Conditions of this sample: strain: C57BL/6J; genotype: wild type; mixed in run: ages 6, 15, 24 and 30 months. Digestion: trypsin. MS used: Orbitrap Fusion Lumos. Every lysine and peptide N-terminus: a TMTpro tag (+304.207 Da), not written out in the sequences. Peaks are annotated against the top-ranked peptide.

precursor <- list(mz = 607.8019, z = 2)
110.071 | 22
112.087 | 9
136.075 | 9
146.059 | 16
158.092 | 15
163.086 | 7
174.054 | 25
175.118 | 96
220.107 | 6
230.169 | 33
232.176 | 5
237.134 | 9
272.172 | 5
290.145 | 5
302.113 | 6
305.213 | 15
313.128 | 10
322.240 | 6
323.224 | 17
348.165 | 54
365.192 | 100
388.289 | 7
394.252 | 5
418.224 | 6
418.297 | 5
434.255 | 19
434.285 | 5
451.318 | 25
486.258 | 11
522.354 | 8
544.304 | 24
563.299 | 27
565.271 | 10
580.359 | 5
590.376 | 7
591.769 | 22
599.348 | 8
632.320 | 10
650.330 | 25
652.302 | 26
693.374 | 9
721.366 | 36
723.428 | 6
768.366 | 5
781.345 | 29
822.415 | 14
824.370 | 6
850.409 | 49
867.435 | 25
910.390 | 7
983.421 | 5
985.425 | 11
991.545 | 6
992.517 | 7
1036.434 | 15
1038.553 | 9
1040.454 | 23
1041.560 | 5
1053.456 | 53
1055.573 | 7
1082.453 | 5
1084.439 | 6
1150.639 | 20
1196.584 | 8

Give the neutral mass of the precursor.
That works out to 1213.589 Da: (m/z − 1.00728) × 2.

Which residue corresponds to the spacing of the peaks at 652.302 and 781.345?
A gap of 129.043 fits glutamate (E), residue mass 129.043.

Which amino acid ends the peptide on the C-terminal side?
Arginine [R].

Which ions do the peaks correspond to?
112.087: immonium R-NH3, 158.092: y1-NH3+, 175.118: y1+, 305.213: tag ion, 348.165: y2-NH3+, 365.192: y2+, 434.255: b1+, 563.299: b2+, 565.271: y4+, 632.320: b3-H2O+, 650.330: b3+, 652.302: y5+, 693.374: a4+, 721.366: b4+, 781.345: y6+, 822.415: a5+, 850.409: b5+

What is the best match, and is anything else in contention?
EESAEW(kyn)R - 0.90

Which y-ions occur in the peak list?
y1, y2, y4, y5 and y6.

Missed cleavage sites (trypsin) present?
No missed cleavages.

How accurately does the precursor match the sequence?
The error is -0.6 ppm, given a calculated m/z of 607.8023.